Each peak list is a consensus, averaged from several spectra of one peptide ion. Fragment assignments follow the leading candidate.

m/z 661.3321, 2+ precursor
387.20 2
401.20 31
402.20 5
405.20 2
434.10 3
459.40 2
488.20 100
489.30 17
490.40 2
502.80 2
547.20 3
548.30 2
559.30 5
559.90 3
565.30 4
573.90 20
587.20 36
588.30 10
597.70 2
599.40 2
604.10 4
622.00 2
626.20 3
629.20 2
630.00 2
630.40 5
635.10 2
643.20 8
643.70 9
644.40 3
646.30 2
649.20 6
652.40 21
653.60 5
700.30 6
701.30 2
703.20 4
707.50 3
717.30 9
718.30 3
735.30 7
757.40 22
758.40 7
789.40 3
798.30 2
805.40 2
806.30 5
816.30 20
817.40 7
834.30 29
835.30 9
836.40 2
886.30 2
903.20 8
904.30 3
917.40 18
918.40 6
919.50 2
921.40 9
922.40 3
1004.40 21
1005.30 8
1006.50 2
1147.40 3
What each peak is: y3 401.20; y4 488.20; y5 587.20; y6 700.30; y7 757.40; y8 917.40; y9 1004.40; y10^2+ 559.30; b4 405.20; b5 565.30; b7 735.30; b8 834.30; b9 921.40; b11 1147.40; b4-18 387.20; b5-18 547.20; b7-18 717.30; b8-18 816.30; prec-18^2+ 652.40; y3 isotope 402.20; y4 isotope 489.30; y5 isotope 588.30; y6 isotope 701.30; b7-18 isotope 718.30; y7 isotope 758.40; b8-18 isotope 817.40; b8 isotope 835.30; y8 isotope 918.40; b9 isotope 922.40; y9 isotope 1005.30
Possible sequences:
- FGLSC(+57.02)GLVSPER (0.99)
Elemental formula: C57H92N16O18S
Bonds covered: 9 of 11
Protein: N-succinylglutamate 5-semialdehyde dehydrogenase (astD, P76217)
Taxon: Escherichia coli
Order not shown by the fragments: F1-G2, P10-E11

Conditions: Origin (species): Escherichia coli. For these spectra the fragmentation method was CID. Fragment tolerance: 0.5 m/z.